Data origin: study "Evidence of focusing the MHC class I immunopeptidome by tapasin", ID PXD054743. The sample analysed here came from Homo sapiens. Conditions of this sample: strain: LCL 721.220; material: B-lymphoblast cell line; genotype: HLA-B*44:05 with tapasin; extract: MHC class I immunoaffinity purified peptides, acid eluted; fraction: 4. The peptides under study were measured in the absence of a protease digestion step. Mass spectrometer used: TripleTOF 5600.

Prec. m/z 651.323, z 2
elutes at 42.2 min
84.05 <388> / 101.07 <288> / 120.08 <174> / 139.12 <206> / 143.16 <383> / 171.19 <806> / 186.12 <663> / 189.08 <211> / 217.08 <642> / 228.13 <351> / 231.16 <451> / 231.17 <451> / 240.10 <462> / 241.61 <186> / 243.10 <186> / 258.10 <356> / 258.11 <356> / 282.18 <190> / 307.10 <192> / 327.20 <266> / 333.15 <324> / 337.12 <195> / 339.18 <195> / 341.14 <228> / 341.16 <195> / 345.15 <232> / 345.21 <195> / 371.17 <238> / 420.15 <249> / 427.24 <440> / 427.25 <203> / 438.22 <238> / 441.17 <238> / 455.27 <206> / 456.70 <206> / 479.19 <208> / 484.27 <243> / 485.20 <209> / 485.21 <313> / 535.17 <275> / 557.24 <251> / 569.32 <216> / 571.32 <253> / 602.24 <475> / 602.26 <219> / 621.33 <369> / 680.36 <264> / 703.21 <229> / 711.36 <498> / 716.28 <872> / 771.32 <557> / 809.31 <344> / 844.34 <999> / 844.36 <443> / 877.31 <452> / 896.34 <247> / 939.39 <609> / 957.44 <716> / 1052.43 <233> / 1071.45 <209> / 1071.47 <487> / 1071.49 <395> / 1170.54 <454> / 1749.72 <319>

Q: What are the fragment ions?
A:
231.17	y2 +VL
345.21	y3 +N
217.08	b2 +SE
602.24	b5 +QEQ
716.28	b6 +N
844.34	b7 +Q
957.44	b8 +L
1071.47	b9 +N
1170.54	b10 +V
327.20	y3-H2O
569.32	y5-NH3
189.08	a2

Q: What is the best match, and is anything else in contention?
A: SEQEQNQLNVL - 0.99

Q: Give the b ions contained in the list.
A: b2, b5, b6, b7, b8, b9 and b10.

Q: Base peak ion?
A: m/z 844.34 = b7; the first 7 residues (SEQEQNQ), charge 1+.

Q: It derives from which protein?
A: Nitric oxide-associated protein 1 (NOA1, Q8NC60), residues 419 to 429.

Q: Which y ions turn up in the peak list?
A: y2 and y3.